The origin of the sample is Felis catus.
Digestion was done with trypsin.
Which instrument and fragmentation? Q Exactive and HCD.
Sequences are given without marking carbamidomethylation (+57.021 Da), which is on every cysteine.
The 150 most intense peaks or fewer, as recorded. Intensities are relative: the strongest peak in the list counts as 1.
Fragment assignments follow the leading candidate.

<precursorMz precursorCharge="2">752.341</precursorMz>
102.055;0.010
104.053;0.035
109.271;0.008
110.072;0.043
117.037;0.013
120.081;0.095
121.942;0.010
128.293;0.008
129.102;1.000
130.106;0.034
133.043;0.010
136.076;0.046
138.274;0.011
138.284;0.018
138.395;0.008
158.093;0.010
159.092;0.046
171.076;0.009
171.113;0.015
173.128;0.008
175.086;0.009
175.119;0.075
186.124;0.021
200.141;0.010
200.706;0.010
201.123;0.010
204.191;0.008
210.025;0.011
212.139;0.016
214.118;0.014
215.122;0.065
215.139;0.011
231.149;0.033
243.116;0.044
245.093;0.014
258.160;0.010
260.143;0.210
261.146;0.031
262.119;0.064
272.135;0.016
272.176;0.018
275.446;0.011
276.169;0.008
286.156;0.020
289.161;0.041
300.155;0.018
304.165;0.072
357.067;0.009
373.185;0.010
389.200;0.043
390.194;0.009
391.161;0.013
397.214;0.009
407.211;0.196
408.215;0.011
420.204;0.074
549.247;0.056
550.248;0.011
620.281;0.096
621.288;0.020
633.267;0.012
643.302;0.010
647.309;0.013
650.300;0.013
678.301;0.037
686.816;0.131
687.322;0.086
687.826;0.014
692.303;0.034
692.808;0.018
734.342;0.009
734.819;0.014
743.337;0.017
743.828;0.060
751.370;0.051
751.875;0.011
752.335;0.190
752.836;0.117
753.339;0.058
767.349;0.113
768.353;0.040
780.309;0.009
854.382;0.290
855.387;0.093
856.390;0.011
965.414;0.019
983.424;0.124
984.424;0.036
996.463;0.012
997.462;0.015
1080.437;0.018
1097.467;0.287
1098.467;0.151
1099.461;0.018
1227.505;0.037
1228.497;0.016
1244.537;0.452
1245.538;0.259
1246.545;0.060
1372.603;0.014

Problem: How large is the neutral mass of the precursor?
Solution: Subtract 1.00728 from the m/z and multiply the result by 2: 1502.667 Da.

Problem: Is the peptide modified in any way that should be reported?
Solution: None to report.

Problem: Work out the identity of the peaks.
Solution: 102.055 = Imm-E; 104.053 = Imm-M; 120.081 = Imm-F; 158.093 = y1-NH3+; 175.119 = y1+; 243.116 = b2-NH3+; 260.143 = b2+; 261.146 = b2+ isotope; 262.119 = int FN; 272.135 = y2-NH3+; 276.169 = int KF; 289.161 = y2+; 389.200 = b3-H2O+; 391.161 = int FNE; 407.211 = b3+; 408.215 = b3+ isotope; 420.204 = y3+; 549.247 = y4+; 550.248 = y4+ isotope; 620.281 = y5+; 621.288 = y5+ isotope; 633.267 = b5-NH3+; 650.300 = b5+; 678.301 = y11-NH3++; 686.816 = y11++; 687.322 = y11++ isotope; 687.826 = y11++ 2nd isotope; 743.337 = precursor-H2O++; 743.828 = precursor-NH3++; 752.335 = precursor++; 752.836 = precursor++ isotope; 753.339 = precursor++ 2nd isotope; 767.349 = y6+; 768.353 = y6+ isotope; 854.382 = y7+; 855.387 = y7+ isotope; 856.390 = y7+ 2nd isotope; 965.414 = y8-H2O+; 983.424 = y8+; 984.424 = y8+ isotope; 1080.437 = y9-NH3+; 1097.467 = y9+; 1098.467 = y9+ isotope; 1227.505 = y10-NH3+; 1244.537 = y10+; 1245.538 = y10+ isotope; 1246.545 = y10+ 2nd isotope

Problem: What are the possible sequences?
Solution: MKFNESFAEMNR
Conf.: very high
Competing matches: none close

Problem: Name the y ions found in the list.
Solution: y1, y2, y3, y4, y5, y6, y7, y8, y9, y10 and y11.

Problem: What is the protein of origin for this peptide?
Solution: Cytochrome c oxidase subunit 4 (COX4I1, A0ABI7WGZ5), residues 93 to 104.

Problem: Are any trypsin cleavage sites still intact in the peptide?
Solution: 1: after K2.